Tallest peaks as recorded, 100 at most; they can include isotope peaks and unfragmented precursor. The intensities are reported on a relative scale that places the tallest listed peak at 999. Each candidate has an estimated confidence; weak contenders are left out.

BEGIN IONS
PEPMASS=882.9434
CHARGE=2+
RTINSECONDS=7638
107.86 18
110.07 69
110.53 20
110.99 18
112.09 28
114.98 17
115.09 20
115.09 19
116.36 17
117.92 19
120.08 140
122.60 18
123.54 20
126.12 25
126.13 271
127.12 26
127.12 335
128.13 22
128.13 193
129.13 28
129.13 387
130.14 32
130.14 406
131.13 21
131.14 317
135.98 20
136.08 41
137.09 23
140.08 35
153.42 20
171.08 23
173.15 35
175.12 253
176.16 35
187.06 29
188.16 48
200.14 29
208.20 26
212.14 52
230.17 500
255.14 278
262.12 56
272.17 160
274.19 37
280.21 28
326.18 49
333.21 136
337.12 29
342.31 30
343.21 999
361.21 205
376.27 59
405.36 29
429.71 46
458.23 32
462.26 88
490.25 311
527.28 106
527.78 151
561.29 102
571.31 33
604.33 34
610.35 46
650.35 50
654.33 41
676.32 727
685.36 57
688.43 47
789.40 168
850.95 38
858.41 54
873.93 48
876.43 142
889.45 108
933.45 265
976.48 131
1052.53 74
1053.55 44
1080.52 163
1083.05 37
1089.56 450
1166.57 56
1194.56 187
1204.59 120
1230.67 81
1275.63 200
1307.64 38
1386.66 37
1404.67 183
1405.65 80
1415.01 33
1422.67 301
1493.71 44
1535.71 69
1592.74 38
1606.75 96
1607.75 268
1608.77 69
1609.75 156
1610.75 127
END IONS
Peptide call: (tmt)-MEADLSGFNIDAPR (99%)
Error: +0.4 ppm | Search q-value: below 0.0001 | From protein: Sidoreflexin (WBP1L, A0ABI7XDH8) | Location: 16-29 | Organism: Felis catus
Peak annotations:
112.09: Imm-R-NH3
120.08: Imm-F
126.12: tag reporter
126.13: tag reporter
127.12: tag reporter
127.12: tag reporter
128.13: tag reporter
128.13: tag reporter
129.13: tag reporter
129.13: tag reporter
130.14: tag reporter
130.14: tag reporter
131.13: tag reporter
131.14: tag reporter
175.12: y1
230.17: intact tag
255.14: y2-NH3
262.12: FN internal
272.17: y2
326.18: y3-NH3
333.21: a1
343.21: y3
361.21: b1
458.23: y4
462.26: a2
490.25: b2
561.29: b3
571.31: y5
676.32: b4
685.36: y6
789.40: b5
858.41: b6-H2O
873.93: precursor-H2O^2
876.43: b6
889.45: y8
933.45: b7
976.48: y9
1080.52: b8
1089.56: y10
1166.57: a9
1194.56: b9
1204.59: y11
1275.63: y12
1307.64: b10
1386.66: y13-H2O
1404.67: y13
1405.65: b11-NH3
1422.67: b11
1493.71: b12

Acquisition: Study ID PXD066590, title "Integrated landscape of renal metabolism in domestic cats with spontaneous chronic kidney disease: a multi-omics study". The biological source of the sample is Felis catus. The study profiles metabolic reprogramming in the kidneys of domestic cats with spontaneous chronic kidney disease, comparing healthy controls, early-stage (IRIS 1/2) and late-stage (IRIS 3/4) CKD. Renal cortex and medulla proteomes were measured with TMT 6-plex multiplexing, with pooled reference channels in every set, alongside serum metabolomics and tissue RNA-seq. Conditions of this sample: material: kidney cortex. Digestion: trypsin. The measurements were made on Orbitrap Fusion Lumos.